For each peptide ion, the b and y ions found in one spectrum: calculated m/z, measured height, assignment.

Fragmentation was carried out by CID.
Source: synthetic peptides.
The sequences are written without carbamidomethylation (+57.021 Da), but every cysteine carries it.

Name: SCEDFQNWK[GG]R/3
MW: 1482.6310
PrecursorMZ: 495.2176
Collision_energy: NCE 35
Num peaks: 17
175.119 6 y(1)
248.070 22 b(2)
302.172 4 y(3)++
359.193 8 y(4)++
377.113 6 b(3)
417.257 45 y(2)
423.222 3 y(5)++
554.270 17 y(7)++
603.336 23 y(3)
618.791 100 y(8)++
639.208 13 b(5)
655.267 2 b(9)++
698.807 6 y(9)++
717.379 29 y(4)
767.266 5 b(6)
845.438 1 y(5)
881.309 4 b(7)

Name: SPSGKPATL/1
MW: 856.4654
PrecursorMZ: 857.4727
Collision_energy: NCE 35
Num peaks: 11
272.124 5 b(3)
329.146 9 b(4)
401.239 13 y(4)
457.241 100 b(5)
529.334 4 y(5)
554.293 2 b(6)
586.356 25 y(6)
625.330 21 b(7)
673.388 24 y(7)
726.378 52 b(8)
770.441 4 y(8)

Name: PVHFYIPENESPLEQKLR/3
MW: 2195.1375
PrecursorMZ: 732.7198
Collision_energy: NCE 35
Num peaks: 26
334.187 9 b(3)
442.272 20 y(7)++
481.256 9 b(4)
485.788 25 y(8)++
544.357 9 y(4)
607.330 9 y(10)++
613.796 9 b(10)++
644.319 16 b(5)
657.312 27 b(11)++
673.399 9 y(5)
705.838 5 b(12)++
720.378 80 y(12)++
757.403 27 b(6)
776.920 32 y(13)++
786.483 5 y(6)
858.452 70 y(14)++
883.536 36 y(7)
931.986 100 y(15)++
970.568 16 y(8)
983.499 7 b(8)
1000.515 43 y(16)++
1011.520 7 b(17)++
1099.611 2 y(9)
1226.584 7 b(10)
1313.616 5 b(11)
1439.749 5 y(12)

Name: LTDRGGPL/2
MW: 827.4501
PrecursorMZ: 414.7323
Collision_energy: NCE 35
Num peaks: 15
215.139 28 b(2)
229.155 24 y(2)
286.176 3 y(3)
300.659 1 b(6)++
330.166 3 b(3)
343.198 5 y(4)
349.185 24 b(7)++
358.190 8 y(7)++
486.267 10 b(4)
499.299 8 y(5)
543.289 3 b(5)
600.310 29 b(6)
614.326 100 y(6)
697.363 7 b(7)
715.373 37 y(7)

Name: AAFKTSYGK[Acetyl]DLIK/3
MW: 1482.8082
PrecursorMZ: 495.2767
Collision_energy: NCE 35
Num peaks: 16
147.113 1 y(1)
358.221 6 y(6)++
385.198 2 b(7)++
439.753 4 y(7)++
483.269 2 y(8)++
488.308 3 y(4)
556.275 1 b(10)++
597.840 5 y(10)++
606.325 3 b(6)
612.817 4 b(11)++
658.413 2 y(5)
669.359 7 b(12)++
671.374 100 y(11)++
706.893 5 y(12)++
715.435 10 y(6)
769.388 2 b(7)

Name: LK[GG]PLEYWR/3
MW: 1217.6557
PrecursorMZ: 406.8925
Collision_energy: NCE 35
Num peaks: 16
175.119 7 y(1)
181.103 2 y(2)++
262.634 51 y(3)++
283.687 17 b(4)++
327.156 8 y(4)++
348.208 100 b(5)++
356.229 13 b(2)
361.198 30 y(2)
429.740 17 b(6)++
432.224 36 y(6)++
522.779 3 b(7)++
524.262 89 y(3)
553.293 5 y(7)++
566.366 17 b(4)
653.304 10 y(4)
695.409 21 b(5)

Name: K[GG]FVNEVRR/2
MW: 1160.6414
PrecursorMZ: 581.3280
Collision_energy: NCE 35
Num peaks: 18
175.119 43 y(1)
331.220 3 y(2)
337.191 3 y(5)++
386.725 15 y(6)++
390.214 38 b(2)
416.222 5 b(6)++
430.288 58 y(3)
460.259 18 y(7)++
489.282 75 b(3)
494.272 19 b(7)++
559.331 33 y(4)
603.325 7 b(4)
673.374 22 y(5)
732.367 52 b(5)
772.442 17 y(6)
831.436 16 b(6)
919.511 5 y(7)
987.537 100 b(7)